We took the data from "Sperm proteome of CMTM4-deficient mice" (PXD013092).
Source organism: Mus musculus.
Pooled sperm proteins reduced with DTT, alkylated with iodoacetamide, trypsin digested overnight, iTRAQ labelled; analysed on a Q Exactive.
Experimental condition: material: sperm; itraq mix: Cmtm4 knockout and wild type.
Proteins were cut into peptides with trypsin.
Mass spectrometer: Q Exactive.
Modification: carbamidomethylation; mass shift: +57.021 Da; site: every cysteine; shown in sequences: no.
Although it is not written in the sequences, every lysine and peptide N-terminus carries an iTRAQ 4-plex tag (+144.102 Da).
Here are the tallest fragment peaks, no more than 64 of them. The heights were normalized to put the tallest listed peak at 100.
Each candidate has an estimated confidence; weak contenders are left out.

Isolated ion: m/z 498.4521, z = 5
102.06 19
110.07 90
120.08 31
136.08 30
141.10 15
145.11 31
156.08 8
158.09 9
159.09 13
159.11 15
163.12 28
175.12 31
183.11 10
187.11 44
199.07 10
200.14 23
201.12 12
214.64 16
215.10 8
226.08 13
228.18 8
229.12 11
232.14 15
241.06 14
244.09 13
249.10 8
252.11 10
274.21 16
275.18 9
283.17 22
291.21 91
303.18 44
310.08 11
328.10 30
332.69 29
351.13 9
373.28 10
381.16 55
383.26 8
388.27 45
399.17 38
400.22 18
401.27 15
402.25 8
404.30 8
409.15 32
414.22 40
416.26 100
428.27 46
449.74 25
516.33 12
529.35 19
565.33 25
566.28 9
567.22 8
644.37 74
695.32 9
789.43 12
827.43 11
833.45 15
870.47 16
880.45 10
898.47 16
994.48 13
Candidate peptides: {"SALIDVENIEEHNAEDHHK": "secure"}
PTMs: only the fixed ones; Share of listed intensity explained: 53%; Protein match: Disintegrin and metalloproteinase domain-containing protein 7 (Adam7, O35227); Species: Mus musculus; Observed mass: 2487.224 Da
Fragment ions: 102.06 [imm E], 110.07 [imm H], 145.11 [whole tag], 187.11 [DV-28 internal], 201.12 [ID-28 internal], 214.64 [y2^2], 215.10 [DV internal], 226.08 [EN-18 internal], 229.12 [ID internal], 232.14 [b1], 244.09 [EN internal], 252.11 [HN internal], 275.18 [a2], 283.17 [y3^2], 291.21 [y1], 303.18 [b2], 388.27 [a3], 416.26 [b3], 428.27 [y2], 529.35 [b4], 565.33 [y3], 566.28 [y8^2], 644.37 [b5], 695.32 [y10^2], 880.45 [y6], 994.48 [y7]